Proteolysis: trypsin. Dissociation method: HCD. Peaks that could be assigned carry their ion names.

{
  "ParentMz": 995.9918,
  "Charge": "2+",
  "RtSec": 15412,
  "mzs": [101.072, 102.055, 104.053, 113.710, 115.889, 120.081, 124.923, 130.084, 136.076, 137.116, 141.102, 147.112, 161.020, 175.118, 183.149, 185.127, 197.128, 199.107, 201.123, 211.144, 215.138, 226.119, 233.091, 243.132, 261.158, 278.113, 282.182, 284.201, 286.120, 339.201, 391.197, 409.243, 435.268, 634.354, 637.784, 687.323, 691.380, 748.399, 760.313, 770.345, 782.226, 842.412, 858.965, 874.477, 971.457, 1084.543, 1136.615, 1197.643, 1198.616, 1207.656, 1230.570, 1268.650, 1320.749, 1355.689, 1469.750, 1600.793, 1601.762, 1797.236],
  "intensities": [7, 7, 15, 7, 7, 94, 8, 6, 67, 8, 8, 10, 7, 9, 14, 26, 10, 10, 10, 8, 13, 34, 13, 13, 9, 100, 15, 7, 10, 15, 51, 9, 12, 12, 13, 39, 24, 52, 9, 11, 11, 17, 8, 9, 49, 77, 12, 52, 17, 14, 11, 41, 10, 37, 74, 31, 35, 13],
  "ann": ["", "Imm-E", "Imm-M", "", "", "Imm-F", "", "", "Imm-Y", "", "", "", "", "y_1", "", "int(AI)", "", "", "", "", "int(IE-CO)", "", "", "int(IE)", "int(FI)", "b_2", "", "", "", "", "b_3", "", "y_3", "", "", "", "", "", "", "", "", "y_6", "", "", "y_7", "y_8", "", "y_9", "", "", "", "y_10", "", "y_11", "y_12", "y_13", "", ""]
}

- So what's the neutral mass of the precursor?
  It comes to 1989.969 Da, via (m/z − 1.00728) × 2.

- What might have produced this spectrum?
  * YNLMNSAIIEMFEFIR: 99%